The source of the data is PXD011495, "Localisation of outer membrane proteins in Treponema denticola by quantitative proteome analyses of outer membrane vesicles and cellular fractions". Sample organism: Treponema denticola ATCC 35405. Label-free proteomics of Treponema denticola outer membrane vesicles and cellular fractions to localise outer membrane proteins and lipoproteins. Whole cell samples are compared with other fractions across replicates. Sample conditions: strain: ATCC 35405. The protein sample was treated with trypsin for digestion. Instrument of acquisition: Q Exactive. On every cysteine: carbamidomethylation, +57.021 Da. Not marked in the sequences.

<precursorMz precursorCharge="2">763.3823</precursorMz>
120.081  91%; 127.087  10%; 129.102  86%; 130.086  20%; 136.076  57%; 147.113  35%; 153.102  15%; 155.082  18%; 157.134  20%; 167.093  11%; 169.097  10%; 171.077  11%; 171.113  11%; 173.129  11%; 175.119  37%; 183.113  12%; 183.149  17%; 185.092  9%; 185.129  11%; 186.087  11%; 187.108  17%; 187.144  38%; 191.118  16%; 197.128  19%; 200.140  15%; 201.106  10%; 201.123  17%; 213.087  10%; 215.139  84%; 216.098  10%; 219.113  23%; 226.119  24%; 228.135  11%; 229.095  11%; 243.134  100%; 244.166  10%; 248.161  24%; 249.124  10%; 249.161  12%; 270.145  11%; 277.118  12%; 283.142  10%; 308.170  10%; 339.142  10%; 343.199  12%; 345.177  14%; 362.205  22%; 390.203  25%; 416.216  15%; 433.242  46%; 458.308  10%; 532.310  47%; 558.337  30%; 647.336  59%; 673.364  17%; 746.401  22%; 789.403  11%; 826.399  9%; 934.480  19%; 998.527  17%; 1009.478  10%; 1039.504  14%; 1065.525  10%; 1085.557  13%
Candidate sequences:
1) LEFAMSTVDVANTK (prob. 99%)
Mods: none
Elemental formula: C66H108N16O23S
Backbone bonds with an ion: 11 of 13
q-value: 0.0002
From protein: Lipoprotein, putative (TDE_1072, Q73NT0)
Order taken from the database: L1-E2, S6-T7
Fragment matches: b2 = 243.134, immonium F = 120.081, y1-H2O = 129.102, a2 = 215.139, y6 = 647.336, y5 = 532.310, y4 = 433.242, y1 = 147.113, b3 = 390.203, y2 = 248.161, int FA = 219.113, y3 = 362.205, y7 = 746.401, y1-NH3 = 130.086, y9 = 934.480, int TV = 201.123, int FA-CO = 191.118, y4-NH3 = 416.216, y3-NH3 = 345.177, int EF = 277.118, int TV-H2O = 183.113, int TV-CO = 173.129, int VA = 171.113, int AN = 186.087, int EF-CO = 249.124, int NT = 216.098, y10 = 1065.525